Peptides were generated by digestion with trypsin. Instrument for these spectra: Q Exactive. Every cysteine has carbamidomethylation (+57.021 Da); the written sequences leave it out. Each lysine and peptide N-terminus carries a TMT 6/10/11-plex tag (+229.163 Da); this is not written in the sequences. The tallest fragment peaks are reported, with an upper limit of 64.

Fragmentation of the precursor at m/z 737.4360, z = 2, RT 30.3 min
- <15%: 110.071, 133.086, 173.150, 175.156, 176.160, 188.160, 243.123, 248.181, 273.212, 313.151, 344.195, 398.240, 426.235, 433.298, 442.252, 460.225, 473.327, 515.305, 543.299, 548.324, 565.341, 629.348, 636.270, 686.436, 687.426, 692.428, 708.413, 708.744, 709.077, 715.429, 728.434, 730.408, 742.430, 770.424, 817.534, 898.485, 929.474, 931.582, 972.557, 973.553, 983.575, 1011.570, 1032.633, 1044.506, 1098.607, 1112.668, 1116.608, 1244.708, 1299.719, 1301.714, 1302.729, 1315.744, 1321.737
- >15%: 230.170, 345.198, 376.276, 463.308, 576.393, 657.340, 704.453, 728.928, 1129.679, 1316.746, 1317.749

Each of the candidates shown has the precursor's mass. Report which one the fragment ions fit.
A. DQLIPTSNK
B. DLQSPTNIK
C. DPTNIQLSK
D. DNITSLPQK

Answer C: DPTNIQLSK. b and y ions with a match: 5 for A, 7 for B, 17 for C and 5 for D.

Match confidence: 99%
Explained peaks: 230.170: tag ion, 313.151: internal-PTN, 345.198: b(1), 376.276: y(1), 426.235: internal-PTNI, 442.252: b(2), 463.308: y(2), 515.305: a(3), 543.299: b(3), 565.341: y(8)²⁺, 576.393: y(3), 629.348: a(4), 657.340: b(4), 686.436: y(4)-H2O, 687.426: y(4)-NH3, 704.453: y(4), 728.434: precursor-H2O²⁺, 728.928: precursor-NH3²⁺, 742.430: a(5), 770.424: b(5), 817.534: y(5), 898.485: b(6), 931.582: y(6), 983.575: a(7), 1011.570: b(7), 1032.633: y(7), 1098.607: b(8), 1129.679: y(8)